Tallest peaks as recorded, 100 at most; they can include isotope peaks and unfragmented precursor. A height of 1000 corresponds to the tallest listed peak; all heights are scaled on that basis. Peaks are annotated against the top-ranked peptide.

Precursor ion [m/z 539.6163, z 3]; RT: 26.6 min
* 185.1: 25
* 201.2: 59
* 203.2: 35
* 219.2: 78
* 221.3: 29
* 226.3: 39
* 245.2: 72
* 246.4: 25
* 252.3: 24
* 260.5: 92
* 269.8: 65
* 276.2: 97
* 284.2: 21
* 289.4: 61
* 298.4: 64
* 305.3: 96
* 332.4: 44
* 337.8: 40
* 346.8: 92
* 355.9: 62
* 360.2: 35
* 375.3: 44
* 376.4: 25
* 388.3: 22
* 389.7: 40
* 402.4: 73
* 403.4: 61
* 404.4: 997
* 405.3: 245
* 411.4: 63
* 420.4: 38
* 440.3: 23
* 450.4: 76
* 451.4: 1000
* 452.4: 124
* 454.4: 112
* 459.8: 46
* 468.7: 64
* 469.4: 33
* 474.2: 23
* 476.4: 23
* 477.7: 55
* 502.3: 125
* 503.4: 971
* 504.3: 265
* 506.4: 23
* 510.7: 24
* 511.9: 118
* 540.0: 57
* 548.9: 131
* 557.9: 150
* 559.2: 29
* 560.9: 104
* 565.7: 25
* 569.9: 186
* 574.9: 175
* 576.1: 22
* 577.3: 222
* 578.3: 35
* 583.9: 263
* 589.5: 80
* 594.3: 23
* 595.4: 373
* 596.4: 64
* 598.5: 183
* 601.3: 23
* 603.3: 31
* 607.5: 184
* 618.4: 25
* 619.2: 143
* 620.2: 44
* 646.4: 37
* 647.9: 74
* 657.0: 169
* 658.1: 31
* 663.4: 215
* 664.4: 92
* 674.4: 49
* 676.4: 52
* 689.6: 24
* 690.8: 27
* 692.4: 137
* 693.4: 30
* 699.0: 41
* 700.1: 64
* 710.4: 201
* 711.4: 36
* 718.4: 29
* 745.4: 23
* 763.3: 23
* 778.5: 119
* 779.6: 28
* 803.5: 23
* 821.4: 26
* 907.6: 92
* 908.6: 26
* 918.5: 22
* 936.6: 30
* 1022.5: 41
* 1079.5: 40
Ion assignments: {"451.4": "y1 +K[iTRAQ8plex]", "595.4": "y3 +GS", "710.4": "y4 +N[Deamidated]", "557.9": "y7++ +C[Carbamidomethyl]DE", "607.5": "y8++ +V", "404.4": "b1 +[iTRAQ8plex]-V", "503.4": "b2 +V", "663.4": "b3 +C[Carbamidomethyl]", "778.5": "b4 +D", "907.6": "b5 +E", "454.4": "b5++", "1022.5": "b6 +N[Deamidated]", "511.9": "b6++", "1079.5": "b7 +G", "583.9": "b8++ +S", "577.3": "y3-H2O", "692.4": "y4-H2O", "346.8": "y4-H2O++", "548.9": "y7-H2O++", "598.5": "y8-H2O++", "574.9": "b8-H2O++", "405.3": "b1 13C", "452.4": "y1 13C", "504.3": "b2 13C", "578.3": "y3-H2O 13C", "596.4": "y3 13C", "664.4": "b3 13C", "711.4": "y4 13C", "779.6": "b4 13C", "908.6": "b5 13C"}
Plausible peptides:
1) [iTRAQ8plex]-VVC[Carbamidomethyl]DEN[Deamidated]GSK[iTRAQ8plex] | 0.99
Modified residues: an iTRAQ 8-plex tag on the N-terminus, carbamidomethylation on C3, deamidation on N6 and an iTRAQ 8-plex tag on K9; Chemical formula: C53[13C]14H113N17[15N]2O24S; Calculated mass: 1615.8337 Da; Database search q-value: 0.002; Residues the ladder does not order: none

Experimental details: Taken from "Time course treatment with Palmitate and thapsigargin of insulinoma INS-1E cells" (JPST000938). Origin (species): Rattus rattus. Digestion: trypsin. Instrument: LTQ Orbitrap Velos; fragmentation: CID. Low-resolution MS/MS; allow 0.5 m/z on fragment masses.